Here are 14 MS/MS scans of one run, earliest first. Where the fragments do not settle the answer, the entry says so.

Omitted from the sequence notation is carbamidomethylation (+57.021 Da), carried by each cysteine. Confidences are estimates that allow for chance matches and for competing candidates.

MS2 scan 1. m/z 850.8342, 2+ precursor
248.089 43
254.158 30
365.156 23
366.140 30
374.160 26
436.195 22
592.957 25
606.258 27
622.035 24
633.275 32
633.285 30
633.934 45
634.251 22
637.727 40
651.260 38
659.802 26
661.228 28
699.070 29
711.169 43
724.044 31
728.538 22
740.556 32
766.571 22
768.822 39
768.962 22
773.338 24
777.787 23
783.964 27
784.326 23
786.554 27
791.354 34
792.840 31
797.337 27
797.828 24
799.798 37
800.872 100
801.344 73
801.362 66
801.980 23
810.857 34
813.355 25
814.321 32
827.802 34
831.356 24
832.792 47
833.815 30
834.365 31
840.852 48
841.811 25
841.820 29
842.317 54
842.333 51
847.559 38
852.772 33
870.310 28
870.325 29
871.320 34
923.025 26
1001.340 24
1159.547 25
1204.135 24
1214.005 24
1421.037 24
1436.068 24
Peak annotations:
ion	m/z
y5	606.258
y7	870.310
b9	831.356
y15-H2O²⁺	777.787
b9-H2O	813.355
b9-NH3	814.321
prec-H2O²⁺	841.820
prec-NH3²⁺	842.317
Sequence: QGGSASQSQPS[+79.9663]PCDSK
Reliability: toss-up
Runners-up: n/a

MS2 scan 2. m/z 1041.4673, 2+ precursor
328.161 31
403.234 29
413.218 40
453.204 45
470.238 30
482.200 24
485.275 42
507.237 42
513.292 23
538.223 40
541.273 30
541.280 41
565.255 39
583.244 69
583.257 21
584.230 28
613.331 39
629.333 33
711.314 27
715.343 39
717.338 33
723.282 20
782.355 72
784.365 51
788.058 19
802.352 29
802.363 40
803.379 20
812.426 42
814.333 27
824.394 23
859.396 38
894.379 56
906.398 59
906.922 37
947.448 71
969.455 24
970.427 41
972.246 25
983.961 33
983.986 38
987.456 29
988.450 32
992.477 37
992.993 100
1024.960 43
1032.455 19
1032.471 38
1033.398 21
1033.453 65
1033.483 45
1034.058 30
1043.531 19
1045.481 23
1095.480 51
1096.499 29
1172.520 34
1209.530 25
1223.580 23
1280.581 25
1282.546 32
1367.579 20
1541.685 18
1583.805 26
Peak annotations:
ion	m/z
y4	482.200
y5	583.244
y6	711.314
y7	782.355
y10	1095.480
y12	1280.581
y13	1367.579
y15	1541.685
y18²⁺	906.398
y19²⁺	970.427
b5	470.238
b6	541.273
b8	715.343
b9	802.363
b10	859.396
b11	987.456
b13	1172.520
y5-H3PO4	485.275
y6-H3PO4	613.331
y8-H3PO4	812.426
b5-NH3	453.204
b9-H2O	784.365
b11-H2O	969.455
prec-H3PO4²⁺	992.477
prec-H2O²⁺	1032.455
AQQ internal	328.161
Sequence: AAQQAASSSGQGQQAQTPT[+79.9663]GK
Reliability: very likely
Runners-up: n/a
Mods: phosphorylation on T19; Matched intensity: 43%

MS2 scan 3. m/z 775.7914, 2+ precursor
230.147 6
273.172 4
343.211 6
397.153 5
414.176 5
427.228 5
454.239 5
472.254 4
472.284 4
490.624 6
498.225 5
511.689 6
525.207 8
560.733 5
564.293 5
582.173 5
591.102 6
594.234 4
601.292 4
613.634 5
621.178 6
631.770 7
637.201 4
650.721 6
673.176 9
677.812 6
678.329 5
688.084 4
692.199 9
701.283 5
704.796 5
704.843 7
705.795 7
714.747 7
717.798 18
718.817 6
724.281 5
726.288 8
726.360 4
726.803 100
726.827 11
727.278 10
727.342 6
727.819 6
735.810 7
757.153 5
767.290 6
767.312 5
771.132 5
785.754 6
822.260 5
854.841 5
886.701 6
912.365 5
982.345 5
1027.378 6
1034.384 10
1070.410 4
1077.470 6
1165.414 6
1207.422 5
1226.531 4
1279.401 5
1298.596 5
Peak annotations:
ion	m/z
y3	343.211
y4	472.254
y5	601.292
b2	230.147
b3	397.153
b4	525.207
b5	692.199
b10	1279.401
y4-H2O	454.239
b4-H3PO4	427.228
b5-H3PO4	594.234
prec-H3PO4²⁺	726.803
prec-NH3²⁺	767.290
Sequence: KTS[+79.9663]QS[+79.9663]EEEEAPR
Reliability: likely
Runners-up: KT[+79.9663]SQS[+79.9663]EEEEAPR (long shot)
Same sequence; the site is what is uncertain.

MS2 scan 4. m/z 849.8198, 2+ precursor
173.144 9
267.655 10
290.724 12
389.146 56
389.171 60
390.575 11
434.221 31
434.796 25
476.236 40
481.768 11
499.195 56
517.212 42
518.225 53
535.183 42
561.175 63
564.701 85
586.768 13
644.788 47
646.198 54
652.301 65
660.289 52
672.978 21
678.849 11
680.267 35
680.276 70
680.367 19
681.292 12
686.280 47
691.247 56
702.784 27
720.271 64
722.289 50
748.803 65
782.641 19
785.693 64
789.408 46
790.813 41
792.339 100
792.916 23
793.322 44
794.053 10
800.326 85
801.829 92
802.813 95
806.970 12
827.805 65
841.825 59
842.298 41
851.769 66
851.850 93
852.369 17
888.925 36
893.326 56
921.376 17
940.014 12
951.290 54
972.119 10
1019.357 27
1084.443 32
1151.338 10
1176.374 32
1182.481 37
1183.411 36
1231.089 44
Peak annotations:
ion	m/z
y4	434.221
y9	1019.357
b3	389.146
b5	680.267
y8-H3PO4	792.339
y9-H3PO4	921.376
y10-H3PO4	1084.443
b4-H2O	499.195
Sequence: MEQQYESS[+79.9663]SDGTEK
Reliability: long shot
Runners-up: MEQQYESSS[+79.9663]DGTEK (long shot); MEQQYES[+79.9663]SSDGTEK (long shot)
Same sequence; the site is what is uncertain.

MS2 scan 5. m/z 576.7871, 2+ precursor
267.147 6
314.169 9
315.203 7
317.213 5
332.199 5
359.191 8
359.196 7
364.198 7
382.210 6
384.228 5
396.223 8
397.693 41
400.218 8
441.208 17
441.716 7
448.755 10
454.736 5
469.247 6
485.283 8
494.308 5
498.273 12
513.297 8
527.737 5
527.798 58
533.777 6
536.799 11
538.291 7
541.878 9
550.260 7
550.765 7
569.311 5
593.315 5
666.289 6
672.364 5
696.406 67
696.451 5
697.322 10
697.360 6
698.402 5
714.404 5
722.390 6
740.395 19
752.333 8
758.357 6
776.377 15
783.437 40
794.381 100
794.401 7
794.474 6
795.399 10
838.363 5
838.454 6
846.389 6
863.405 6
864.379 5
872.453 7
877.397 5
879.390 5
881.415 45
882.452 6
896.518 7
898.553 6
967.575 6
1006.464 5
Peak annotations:
ion	m/z
y3	315.203
y6	697.322
y7	794.381
y7²⁺	397.693
y8	881.415
y8²⁺	441.208
b4	359.191
b8	838.363
b10	1006.464
y4-H3PO4	384.228
y7-H3PO4	696.406
y7-H2O	776.377
y8-H3PO4	783.437
y8-H2O	863.405
y8-NH3	864.379
y9-H3PO4	896.518
y9-H3PO4²⁺	448.755
y10-H3PO4	967.575
b8-H3PO4	740.395
prec-H3PO4²⁺	527.798
SPSK internal	400.218
Sequence: SALSPSKS[+79.9663]PAK
Reliability: very likely
Runners-up: SALSPS[+79.9663]KSPAK (long shot)
Same sequence; the site is what is uncertain.
Mods: phosphorylation on S8; Matched intensity: 63%

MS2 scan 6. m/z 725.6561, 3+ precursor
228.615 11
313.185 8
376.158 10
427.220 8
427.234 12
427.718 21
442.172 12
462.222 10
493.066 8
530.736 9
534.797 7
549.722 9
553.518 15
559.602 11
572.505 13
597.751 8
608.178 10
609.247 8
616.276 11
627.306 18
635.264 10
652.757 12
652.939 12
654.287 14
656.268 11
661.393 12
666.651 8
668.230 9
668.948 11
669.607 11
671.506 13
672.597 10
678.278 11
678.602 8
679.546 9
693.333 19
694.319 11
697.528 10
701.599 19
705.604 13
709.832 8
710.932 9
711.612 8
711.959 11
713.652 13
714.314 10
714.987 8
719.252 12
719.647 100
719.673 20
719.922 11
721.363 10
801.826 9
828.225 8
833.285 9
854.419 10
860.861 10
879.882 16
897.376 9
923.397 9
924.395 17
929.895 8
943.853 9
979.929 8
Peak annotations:
ion	m/z
y4²⁺	228.615
y8²⁺	427.220
y16²⁺	879.882
y17²⁺	923.397
y18²⁺	979.929
y11-H2O²⁺	609.247
b12-H2O²⁺	652.757
b15-H2O²⁺	801.826
prec-H2O³⁺	719.647
Sequence: ESLSTHTSPSQS[+79.9663]PNSVHGSR
Reliability: long shot
Runners-up: ESLSTHTS[+79.9663]PSQSPNSVHGSR (long shot); ESLSTHTSPSQSPNSVHGS[+79.9663]R (long shot); ESLSTHTSPS[+79.9663]QSPNSVHGSR (long shot)
Same sequence; the site is what is uncertain.

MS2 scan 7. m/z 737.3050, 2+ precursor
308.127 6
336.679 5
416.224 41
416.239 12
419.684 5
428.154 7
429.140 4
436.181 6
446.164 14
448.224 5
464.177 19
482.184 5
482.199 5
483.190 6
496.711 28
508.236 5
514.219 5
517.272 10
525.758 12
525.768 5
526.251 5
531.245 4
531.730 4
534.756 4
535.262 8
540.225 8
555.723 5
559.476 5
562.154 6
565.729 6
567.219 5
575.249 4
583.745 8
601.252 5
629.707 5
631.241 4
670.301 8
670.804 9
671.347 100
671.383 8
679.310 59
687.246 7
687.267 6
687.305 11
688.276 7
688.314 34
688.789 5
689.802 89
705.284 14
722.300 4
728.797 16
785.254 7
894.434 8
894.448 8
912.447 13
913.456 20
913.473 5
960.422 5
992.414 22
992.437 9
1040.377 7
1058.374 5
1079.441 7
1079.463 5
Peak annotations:
ion	m/z
y4	416.224
y5	517.272
y7	671.347
y8²⁺	419.684
y10	992.414
y10²⁺	496.711
y11	1079.441
y11²⁺	540.225
y12²⁺	583.745
b3	308.127
b5	482.184
b11	1058.374
y10-H3PO4	894.448
y12-H3PO4²⁺	534.756
b5-H2O	464.177
b8-H3PO4	705.284
b8-H2O	785.254
b11-H3PO4	960.422
b11-H2O	1040.377
prec-H3PO4²⁺	688.314
prec-NH3²⁺	728.797
Sequence: SGYSSPGS[+79.9663]PGTPGSR
Reliability: very likely
Runners-up: SGYSS[+79.9663]PGSPGTPGSR (long shot)
Same sequence; the site is what is uncertain.
Mods: phosphorylation on S8; Matched intensity: 46%

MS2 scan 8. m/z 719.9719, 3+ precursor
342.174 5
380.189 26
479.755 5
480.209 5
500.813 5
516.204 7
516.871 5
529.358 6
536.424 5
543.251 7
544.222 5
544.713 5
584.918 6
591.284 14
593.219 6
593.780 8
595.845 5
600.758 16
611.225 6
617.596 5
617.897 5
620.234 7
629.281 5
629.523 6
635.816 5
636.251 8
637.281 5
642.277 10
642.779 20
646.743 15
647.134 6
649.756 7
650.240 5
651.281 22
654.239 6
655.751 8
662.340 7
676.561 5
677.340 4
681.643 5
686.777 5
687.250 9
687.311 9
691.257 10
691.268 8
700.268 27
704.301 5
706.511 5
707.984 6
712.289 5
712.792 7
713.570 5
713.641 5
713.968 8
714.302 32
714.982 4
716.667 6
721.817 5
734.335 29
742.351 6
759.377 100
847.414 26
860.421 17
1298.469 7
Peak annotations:
ion	m/z
y5	591.284
y7	759.377
y7²⁺	380.189
y8	860.421
b11	1298.469
b11²⁺	649.756
b12²⁺	700.268
y7-NH3	742.351
y12-NH3²⁺	635.816
b6-NH3	687.250
b10-H3PO4²⁺	544.222
b11-H3PO4²⁺	600.758
b12-H3PO4²⁺	651.281
b12-H2O²⁺	691.268
prec-H3PO4³⁺	687.311
prec-H2O³⁺	713.968
prec-NH3³⁺	714.302
Sequence: S[+79.9663]PPREGS[+79.9663]QGELTPANSQSR
Reliability: toss-up
Runners-up: n/a

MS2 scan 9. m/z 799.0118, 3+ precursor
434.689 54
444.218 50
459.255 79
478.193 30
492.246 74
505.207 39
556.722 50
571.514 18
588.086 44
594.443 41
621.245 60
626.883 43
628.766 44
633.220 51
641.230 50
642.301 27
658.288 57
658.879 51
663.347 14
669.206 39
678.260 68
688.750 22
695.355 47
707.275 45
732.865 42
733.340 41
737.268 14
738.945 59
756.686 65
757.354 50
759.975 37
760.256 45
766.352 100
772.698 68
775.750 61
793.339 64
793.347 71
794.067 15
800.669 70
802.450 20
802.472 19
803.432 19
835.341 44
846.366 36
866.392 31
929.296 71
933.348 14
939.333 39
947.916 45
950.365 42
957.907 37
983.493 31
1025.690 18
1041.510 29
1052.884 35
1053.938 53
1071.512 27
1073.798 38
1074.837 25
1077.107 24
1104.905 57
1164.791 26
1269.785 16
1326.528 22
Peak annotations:
ion	m/z
y9	983.493
y9²⁺	492.246
y12²⁺	642.301
b7²⁺	434.689
b9²⁺	556.722
b10²⁺	621.245
b11²⁺	678.260
b18-H3PO4²⁺	947.916
prec-H3PO4³⁺	766.352
prec-NH3³⁺	793.339
Sequence: RTEARSS[+79.9663]DEENGPPSSPDLDR
Reliability: toss-up
Runners-up: RTEARS[+79.9663]SDEENGPPSSPDLDR (long shot); RT[+79.9663]EARSSDEENGPPSSPDLDR (long shot)
Same sequence; the site is what is uncertain.

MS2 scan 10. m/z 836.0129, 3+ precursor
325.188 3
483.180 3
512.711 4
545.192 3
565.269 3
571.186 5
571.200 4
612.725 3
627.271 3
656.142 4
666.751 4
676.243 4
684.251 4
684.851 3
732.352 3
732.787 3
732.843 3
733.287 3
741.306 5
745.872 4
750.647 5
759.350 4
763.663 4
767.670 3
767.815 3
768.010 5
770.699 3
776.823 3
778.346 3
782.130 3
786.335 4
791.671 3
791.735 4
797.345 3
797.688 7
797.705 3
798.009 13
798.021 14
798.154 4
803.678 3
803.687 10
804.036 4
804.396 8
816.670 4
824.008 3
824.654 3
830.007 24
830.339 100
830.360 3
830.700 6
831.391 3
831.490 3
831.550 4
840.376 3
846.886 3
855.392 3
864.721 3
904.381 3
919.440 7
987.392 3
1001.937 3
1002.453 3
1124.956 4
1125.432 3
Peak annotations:
ion	m/z
y14²⁺	732.352
y20²⁺	1124.956
b11²⁺	684.251
b15²⁺	904.381
b13-NH3²⁺	767.815
b15-H3PO4²⁺	855.392
prec-H2O³⁺	830.007
prec-NH3³⁺	830.339
PQV internal	325.188
Sequence: QESCS[+79.9663]PHHPQVLAQQGSGSS[+79.9663]PK
Reliability: long shot
Runners-up: QESCS[+79.9663]PHHPQVLAQQGSGS[+79.9663]SPK (long shot); QES[+79.9663]CSPHHPQVLAQQGSGSS[+79.9663]PK (long shot); QESCS[+79.9663]PHHPQVLAQQGS[+79.9663]GSSPK (long shot)
Same sequence; the site is what is uncertain.

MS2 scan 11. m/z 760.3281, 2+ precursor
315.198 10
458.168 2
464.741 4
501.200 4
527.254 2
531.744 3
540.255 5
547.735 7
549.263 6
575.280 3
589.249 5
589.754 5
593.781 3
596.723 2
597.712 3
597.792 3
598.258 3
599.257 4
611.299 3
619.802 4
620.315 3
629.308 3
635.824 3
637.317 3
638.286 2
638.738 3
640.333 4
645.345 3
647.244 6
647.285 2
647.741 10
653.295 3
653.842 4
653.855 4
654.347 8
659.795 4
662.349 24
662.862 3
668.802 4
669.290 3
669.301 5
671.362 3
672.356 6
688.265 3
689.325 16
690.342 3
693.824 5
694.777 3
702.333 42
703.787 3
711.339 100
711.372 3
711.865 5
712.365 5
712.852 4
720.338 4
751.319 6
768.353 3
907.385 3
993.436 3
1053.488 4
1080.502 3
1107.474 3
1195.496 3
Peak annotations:
ion	m/z
y3	315.198
y9²⁺	596.723
y10²⁺	647.244
y11²⁺	703.787
y9-H3PO4²⁺	547.735
y10-H3PO4	1195.496
y10-H3PO4²⁺	598.258
y10-NH3²⁺	638.738
y11-H2O²⁺	694.777
b9-H3PO4	1107.474
b11-H3PO4²⁺	638.286
prec-H3PO4²⁺	711.339
prec-H2O²⁺	751.319
Sequence: LITS[+79.9663]EEERS[+79.9663]PAK
Reliability: very likely
Runners-up: n/a
Mods: phosphorylation on S4 and phosphorylation on S9; Matched intensity: 36%

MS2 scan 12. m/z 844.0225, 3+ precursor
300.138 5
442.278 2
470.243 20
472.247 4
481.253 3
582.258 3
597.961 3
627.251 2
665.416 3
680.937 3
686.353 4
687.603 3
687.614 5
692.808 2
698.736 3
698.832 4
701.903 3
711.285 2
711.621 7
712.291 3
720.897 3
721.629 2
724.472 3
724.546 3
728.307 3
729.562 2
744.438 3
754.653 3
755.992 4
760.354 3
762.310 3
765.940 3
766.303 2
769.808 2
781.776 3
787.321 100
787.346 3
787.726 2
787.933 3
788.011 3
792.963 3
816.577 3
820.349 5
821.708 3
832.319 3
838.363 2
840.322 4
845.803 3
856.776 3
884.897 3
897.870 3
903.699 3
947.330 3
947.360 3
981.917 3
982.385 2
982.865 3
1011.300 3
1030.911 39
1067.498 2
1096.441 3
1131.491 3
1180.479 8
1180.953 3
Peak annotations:
ion	m/z
y18²⁺	982.385
y19²⁺	1030.911
y22²⁺	1180.479
y22³⁺	787.321
b5	470.243
y10-H3PO4	1131.491
y17-H3PO4²⁺	897.870
y19-H3PO4²⁺	981.917
PMA internal	300.138
Sequence: AVPMAPAPAS[+79.9663]PGSSNDSSARS[+79.9663]QER
Reliability: long shot
Runners-up: AVPMAPAPAS[+79.9663]PGSSNDSS[+79.9663]ARSQER (long shot); AVPMAPAPAS[+79.9663]PGSSNDS[+79.9663]SARSQER (long shot); AVPMAPAPAS[+79.9663]PGSS[+79.9663]NDSSARSQER (long shot)
Same sequence; the site is what is uncertain.

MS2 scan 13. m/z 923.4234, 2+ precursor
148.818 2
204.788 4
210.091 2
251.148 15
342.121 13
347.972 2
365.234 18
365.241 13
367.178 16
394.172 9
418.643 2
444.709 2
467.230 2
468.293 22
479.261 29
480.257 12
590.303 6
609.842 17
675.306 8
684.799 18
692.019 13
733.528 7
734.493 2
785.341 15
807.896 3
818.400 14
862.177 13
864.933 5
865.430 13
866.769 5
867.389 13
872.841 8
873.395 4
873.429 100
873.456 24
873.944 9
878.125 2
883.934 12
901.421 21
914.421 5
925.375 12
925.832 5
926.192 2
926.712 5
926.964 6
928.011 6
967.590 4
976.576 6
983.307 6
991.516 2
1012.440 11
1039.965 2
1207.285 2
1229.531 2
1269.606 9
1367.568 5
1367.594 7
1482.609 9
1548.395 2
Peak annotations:
ion	m/z
y12	1367.594
y13	1482.609
b2	251.148
b4	479.261
y12-H3PO4	1269.606
prec-H2O²⁺	914.421
Sequence: IHIDPEIQDGS[+79.9663]PTTSR
Reliability: long shot
Runners-up: IHIDPEIQDGSPTTS[+79.9663]R (long shot); IHIDPEIQDGSPTT[+79.9663]SR (long shot); IHIDPEIQDGSPT[+79.9663]TSR (long shot)
Same sequence; the site is what is uncertain.

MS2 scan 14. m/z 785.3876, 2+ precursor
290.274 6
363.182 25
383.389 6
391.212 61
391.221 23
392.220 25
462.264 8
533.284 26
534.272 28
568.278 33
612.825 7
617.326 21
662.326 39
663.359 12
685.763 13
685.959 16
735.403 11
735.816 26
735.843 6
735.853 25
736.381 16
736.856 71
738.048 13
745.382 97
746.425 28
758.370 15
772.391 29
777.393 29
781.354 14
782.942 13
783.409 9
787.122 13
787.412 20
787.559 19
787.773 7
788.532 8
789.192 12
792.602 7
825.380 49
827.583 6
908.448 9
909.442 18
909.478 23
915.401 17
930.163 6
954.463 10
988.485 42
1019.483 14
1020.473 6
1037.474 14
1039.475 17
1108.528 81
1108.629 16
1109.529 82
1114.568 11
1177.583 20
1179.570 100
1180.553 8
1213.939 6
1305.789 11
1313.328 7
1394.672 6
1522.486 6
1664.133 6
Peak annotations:
ion	m/z
y4	462.264
y5	533.284
y6	662.326
b7	777.393
b8	908.448
b9	1037.474
b10	1108.528
b9-H2O	1019.483
prec-H3PO4²⁺	736.381
b10 13C	1109.529
Sequence: T[+79.9663]PSLKGLMEAISDK
Reliability: toss-up
Runners-up: TPS[+79.9663]LKGLMEAISDK (long shot)
Same sequence; the site is what is uncertain.

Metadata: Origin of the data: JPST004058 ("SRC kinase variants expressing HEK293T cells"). Taxonomy: Homo sapiens. Sample details: strain: HEK293T; material: cell lysate; extract: TiO2 phosphopeptide enrichment; genotype: GFP only (control). The protease used was trypsin.